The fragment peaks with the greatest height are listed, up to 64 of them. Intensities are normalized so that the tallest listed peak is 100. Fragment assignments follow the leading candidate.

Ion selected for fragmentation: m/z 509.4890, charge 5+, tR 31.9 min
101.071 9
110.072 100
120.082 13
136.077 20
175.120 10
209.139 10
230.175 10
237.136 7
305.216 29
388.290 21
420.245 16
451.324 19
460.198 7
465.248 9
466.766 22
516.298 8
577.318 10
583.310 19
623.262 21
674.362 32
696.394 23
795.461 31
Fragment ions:
175.120 → y1 +R
577.318 → y5
674.362 → y6 +P
420.245 → b1 +[+304.2071]-D
583.310 → b2 +Y
696.394 → b3 +L
795.461 → b4 +V
466.766 → b5++ +H
516.298 → b6++ +V
209.139 → VH-CO internal
237.136 → VH internal
110.072 → Imm-H
120.082 → Imm-F
136.077 → Imm-Y
305.216 → tag ion
Possible identities:
- [+304.2071]-DYLVHVPGDHK[+304.2071]PGTFPR 0.99
Precursor error: +5.7 ppm
Bond coverage: 9 of 16
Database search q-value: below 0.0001
Source protein: StAR-related lipid transfer protein 8 (Stard8, Q8K031)
Position in protein: 215-231
Organism: Mus musculus
Residues whose order the peaks leave open: P7-K11, G13-P16

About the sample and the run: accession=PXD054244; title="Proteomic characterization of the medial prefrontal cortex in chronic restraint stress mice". Sampled organism(s): Mus musculus. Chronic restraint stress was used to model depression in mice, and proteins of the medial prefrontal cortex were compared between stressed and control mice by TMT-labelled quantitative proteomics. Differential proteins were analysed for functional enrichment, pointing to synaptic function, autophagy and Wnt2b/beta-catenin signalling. Recorded for this sample: material: medial prefrontal cortex. Proteins were cut into peptides with trypsin. The mass spectrometer was Orbitrap Fusion Lumos.